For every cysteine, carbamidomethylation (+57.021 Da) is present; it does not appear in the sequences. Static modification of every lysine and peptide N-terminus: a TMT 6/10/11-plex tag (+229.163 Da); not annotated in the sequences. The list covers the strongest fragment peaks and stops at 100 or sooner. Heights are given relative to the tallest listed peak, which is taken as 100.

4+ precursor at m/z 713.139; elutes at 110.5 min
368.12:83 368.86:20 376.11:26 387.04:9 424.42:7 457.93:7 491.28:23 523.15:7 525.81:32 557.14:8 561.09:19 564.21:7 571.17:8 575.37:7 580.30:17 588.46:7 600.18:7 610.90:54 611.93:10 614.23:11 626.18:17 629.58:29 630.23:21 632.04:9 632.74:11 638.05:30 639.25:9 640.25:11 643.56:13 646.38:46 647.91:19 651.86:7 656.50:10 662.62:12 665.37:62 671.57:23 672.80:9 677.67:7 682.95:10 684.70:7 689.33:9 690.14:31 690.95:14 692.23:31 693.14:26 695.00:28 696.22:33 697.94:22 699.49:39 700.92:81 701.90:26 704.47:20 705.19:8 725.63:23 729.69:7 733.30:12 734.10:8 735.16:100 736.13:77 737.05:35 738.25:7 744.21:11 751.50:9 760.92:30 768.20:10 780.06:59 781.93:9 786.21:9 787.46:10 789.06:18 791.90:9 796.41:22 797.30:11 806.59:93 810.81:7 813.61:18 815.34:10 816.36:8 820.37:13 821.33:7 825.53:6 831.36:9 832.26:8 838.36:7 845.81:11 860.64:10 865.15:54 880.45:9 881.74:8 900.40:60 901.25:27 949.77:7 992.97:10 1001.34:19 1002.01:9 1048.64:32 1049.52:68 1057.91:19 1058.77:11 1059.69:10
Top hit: NEFLSPELVAAASAVADSLPFDK
Est. probability: 0.99
Close rivals: none in contention
Elemental formula: C124[13C]8H207N27[15N]2O40
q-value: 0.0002
From protein: Small ribosomal subunit protein mS31 (Mrps31, Q61733)
Protein's organism: Mus musculus
Ions assigned:
| m/z | ion |
|---|---|
| 376.11 | y1 |
| 491.28 | y2 |
| 525.81 | y7^2+ |
| 610.90 | y9^2+ |
| 646.38 | y10^2+ |
| 690.14 | y11^2+ |
| 700.92 | b11^2+ |
| 725.63 | y12^2+ |
| 733.30 | b4 |
| 735.16 | y4 |
| 760.92 | y13^2+ |
| 780.06 | b13^2+ |
| 796.41 | y14^2+ |
| 806.59 | b14-H2O^2+ |
| 820.37 | b5 |
| 821.33 | b5 iso1 |
| 865.15 | b15^2+ |
| 900.40 | b16^2+ |

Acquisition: The sample analysed here came from Mus musculus. Enzyme: trypsin. Fragmentation | CID. Fragment masses are of low resolution, good to about 0.5 m/z.